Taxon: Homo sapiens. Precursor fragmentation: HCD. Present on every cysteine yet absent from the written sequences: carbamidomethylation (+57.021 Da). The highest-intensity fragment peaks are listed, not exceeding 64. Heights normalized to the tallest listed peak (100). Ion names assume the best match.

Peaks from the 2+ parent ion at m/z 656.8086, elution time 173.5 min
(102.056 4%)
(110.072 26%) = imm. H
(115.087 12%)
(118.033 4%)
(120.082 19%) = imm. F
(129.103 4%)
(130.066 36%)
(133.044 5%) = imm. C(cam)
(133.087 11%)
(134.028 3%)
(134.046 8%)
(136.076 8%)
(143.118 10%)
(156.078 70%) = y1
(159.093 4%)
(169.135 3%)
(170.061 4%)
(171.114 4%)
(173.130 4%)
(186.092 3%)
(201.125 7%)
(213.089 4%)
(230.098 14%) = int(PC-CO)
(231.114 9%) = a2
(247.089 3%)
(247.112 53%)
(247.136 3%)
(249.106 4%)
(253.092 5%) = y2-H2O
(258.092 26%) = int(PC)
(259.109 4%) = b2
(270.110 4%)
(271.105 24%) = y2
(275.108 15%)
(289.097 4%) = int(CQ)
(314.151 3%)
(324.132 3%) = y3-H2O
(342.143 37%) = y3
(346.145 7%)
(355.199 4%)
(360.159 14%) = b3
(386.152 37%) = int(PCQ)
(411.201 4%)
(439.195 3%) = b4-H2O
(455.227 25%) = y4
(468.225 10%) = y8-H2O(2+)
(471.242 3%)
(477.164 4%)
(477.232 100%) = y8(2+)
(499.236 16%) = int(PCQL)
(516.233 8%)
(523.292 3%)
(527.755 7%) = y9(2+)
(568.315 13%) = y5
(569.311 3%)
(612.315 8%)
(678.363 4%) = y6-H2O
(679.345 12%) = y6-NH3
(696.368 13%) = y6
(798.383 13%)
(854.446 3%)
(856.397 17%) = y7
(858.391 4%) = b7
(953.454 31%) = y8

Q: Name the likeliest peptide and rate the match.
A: (pyro)-QFTPCQLLADH [very strong]

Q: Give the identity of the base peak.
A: For m/z 477.232, the assignment is y8(2+): the last 8 residues (PCQLLADH), charge 2+.

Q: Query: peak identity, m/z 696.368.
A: It is y6 at m/z 696.368: the last 6 residues (QLLADH), charge 1+.

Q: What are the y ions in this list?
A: y1, y2, y3, y4, y5, y6, y7, y8 and y9.

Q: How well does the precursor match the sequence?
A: The m/z should be 656.8032 in theory, so the error is +8.3 ppm.